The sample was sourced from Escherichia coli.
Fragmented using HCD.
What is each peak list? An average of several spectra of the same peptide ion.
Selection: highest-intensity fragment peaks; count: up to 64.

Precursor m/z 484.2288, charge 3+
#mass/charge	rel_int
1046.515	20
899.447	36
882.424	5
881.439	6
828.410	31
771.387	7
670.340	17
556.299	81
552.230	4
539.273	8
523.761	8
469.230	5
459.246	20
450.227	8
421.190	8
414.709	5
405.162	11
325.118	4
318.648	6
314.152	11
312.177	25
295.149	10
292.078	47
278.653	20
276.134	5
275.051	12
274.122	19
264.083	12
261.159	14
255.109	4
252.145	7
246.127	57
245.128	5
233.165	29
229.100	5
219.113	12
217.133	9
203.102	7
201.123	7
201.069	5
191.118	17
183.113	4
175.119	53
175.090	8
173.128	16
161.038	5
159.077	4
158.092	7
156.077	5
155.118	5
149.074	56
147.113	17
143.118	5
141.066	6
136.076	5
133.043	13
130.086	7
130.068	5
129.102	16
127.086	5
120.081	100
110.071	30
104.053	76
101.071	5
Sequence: MC[+57.0215]IFAGTNPFHR [confident]
Backbone bonds with an ion: 10 of 11; From protein: Trimethylamine-N-oxide reductase 1 (torA, P33225); Residues: 479-490; Organism: Escherichia coli; Order taken from the database: M1-C2
Matched peaks: immonium M = 104.053 | immonium H = 110.071 | immonium F = 120.081 | immonium C(cam) = 133.043 | internal GT-18 = 141.066 | y(1)-17 = 158.092 | internal GT = 159.077 | y(1) = 175.119 | internal FA-28 = 191.118 | internal PF-28 = 217.133 | internal FA = 219.113 | internal IF-28 = 233.165 | internal PF = 245.128 | internal C[+57.0215]I-28 = 246.127 | internal IF = 261.159 | a(2) = 264.083 | internal C[+57.0215]I = 274.122 | internal FAG = 276.134 | y(4)^2+ = 278.653 | b(2) = 292.078 | y(2)-17 = 295.149 | y(2) = 312.177 | b(3) = 405.162 | y(7)^2+ = 414.709 | internal C[+57.0215]IF = 421.190 | y(8)^2+ = 450.227 | y(3) = 459.246 | y(9)^2+ = 523.761 | y(4)-17 = 539.273 | b(4) = 552.230 | y(4) = 556.299 | y(5) = 670.340 | y(6) = 771.387 | y(7) = 828.410 | y(8)-18 = 881.439 | y(8)-17 = 882.424 | y(8) = 899.447 | y(9) = 1046.515